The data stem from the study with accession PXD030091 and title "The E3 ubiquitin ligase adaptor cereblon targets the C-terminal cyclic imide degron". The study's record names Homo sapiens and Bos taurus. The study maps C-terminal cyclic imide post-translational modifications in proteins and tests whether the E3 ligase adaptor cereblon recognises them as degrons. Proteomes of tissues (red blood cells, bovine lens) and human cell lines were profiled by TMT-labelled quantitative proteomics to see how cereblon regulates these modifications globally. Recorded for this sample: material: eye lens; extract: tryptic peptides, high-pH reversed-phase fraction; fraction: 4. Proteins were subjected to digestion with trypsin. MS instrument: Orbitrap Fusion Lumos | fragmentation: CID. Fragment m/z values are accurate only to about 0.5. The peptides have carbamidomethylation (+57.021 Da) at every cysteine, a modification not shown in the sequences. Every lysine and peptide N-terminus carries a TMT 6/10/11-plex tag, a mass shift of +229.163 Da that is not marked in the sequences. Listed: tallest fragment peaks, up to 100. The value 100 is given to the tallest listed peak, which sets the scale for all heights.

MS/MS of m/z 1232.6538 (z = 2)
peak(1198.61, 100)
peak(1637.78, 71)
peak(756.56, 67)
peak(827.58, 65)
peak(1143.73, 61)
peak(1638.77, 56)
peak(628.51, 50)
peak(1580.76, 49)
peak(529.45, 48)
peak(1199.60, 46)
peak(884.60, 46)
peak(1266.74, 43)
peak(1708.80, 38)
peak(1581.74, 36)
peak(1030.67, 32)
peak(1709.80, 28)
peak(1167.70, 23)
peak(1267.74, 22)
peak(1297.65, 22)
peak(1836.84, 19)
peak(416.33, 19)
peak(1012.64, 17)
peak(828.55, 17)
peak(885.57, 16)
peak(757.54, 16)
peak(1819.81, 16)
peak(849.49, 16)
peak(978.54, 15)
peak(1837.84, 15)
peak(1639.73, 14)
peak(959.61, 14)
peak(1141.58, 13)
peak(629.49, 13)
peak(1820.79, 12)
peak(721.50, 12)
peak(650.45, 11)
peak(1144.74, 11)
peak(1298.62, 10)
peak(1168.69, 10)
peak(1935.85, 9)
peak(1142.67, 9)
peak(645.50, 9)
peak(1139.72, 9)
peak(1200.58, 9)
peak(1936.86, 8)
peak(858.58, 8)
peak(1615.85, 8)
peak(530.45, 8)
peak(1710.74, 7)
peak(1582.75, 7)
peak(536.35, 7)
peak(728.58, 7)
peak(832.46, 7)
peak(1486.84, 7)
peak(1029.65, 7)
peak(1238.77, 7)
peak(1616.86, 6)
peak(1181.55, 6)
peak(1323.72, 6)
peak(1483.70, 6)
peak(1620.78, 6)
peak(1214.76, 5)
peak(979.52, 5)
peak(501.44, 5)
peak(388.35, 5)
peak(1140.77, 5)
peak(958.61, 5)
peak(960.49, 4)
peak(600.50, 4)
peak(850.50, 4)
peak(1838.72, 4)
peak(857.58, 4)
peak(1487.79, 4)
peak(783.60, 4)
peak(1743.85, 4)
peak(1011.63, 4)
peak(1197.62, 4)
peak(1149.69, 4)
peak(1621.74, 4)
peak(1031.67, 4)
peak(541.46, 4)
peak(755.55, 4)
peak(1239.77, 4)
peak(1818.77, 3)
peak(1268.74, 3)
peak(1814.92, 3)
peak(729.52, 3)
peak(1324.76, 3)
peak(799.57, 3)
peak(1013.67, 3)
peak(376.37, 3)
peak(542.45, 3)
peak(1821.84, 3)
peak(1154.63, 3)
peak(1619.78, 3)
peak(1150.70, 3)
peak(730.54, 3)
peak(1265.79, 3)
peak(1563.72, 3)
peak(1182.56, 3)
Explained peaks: {"y8": 1198.61, "y12": 1637.78, "b5": 756.56, "b6": 827.58, "y12 M+1": 1638.77, "b4": 628.51, "y11": 1580.76, "b3": 529.45, "y8 M+1": 1199.60, "b7": 884.60, "b10": 1266.74, "y13": 1708.80, "y11 M+1": 1581.74, "y13 M+1": 1709.80, "b9": 1167.70, "b10 M+1": 1267.74, "y9": 1297.65, "y14": 1836.84, "b2": 416.33, "b6 M+1": 828.55, "b7 M+1": 885.57, "b5 M+1": 757.54, "y14-NH3": 1819.81, "y5": 849.49, "y6": 978.54, "y14 M+1": 1837.84, "y15-H2O(2+)": 959.61, "y7": 1141.58, "b4 M+1": 629.49, "y14-NH3 M+1": 1820.79, "y4": 721.50, "y3": 650.45, "y9 M+1": 1298.62, "b9 M+1": 1168.69, "y15": 1935.85, "y7 M+1": 1142.67, "a9": 1139.72, "y15 M+1": 1936.86, "b13": 1615.85, "b3 M+1": 530.45, "y2": 536.35, "a5": 728.58, "y5-NH3": 832.46, "b12": 1486.84, "a10": 1238.77, "b13 M+1": 1616.86, "y8-NH3": 1181.55, "b11": 1323.72, "y10": 1483.70, "y12-NH3": 1620.78, "y6 M+1": 979.52, "a3": 501.44, "a2": 388.35, "a4": 600.50, "y5 M+1": 850.50, "b12 M+1": 1487.79, "b14": 1743.85, "b9-H2O": 1149.69, "y12-NH3 M+1": 1621.74, "b15": 1814.92, "b11 M+1": 1324.76, "a6": 799.57, "y1": 376.37, "y12-H2O": 1619.78, "y11-NH3": 1563.72, "y8-NH3 M+1": 1182.56}
Possible identities: {"SVLVQAGPWVGYEQANCK": "99%"}
Molecular formula: C105[13C]8H176N26[15N]2O31S
Precursor error: -2.3 ppm
Bond coverage: 16 of 17
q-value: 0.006
Precursor neutral mass: 2463.293 Da
Termini: one end was not made by the enzyme
Residues the ladder does not order: S1-V2